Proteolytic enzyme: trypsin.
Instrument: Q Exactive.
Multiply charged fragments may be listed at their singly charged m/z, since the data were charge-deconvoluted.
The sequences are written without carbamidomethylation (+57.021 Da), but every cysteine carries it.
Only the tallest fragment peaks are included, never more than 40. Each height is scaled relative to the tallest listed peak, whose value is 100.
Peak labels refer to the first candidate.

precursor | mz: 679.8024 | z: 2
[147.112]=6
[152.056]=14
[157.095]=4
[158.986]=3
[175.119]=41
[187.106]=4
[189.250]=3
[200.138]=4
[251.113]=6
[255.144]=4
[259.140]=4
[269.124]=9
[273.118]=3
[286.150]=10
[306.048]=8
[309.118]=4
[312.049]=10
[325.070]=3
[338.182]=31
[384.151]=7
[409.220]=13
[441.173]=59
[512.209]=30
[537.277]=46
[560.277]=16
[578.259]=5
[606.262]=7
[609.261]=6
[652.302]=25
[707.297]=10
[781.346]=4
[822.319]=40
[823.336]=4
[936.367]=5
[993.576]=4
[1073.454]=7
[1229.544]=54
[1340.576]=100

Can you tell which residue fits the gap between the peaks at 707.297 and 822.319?
The interval measures 115.022 and matches aspartate (D), residue mass 115.027.

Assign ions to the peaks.
mz,ion
175.12,y1 +R
537.28,y4 +NFT
652.30,y5 +D
781.35,y6 +E
1073.45,y8 +YE
1229.54,y9 +R
286.15,b2 +ER
578.26,b4 +YE
707.30,b5 +E
822.32,b6 +D
936.37,b7 +N
259.14,y2-NH3
269.12,b2-NH3

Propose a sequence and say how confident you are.
ERYEEDNFTR, confident

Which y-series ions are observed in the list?
y1, y4, y5, y6, y8 and y9.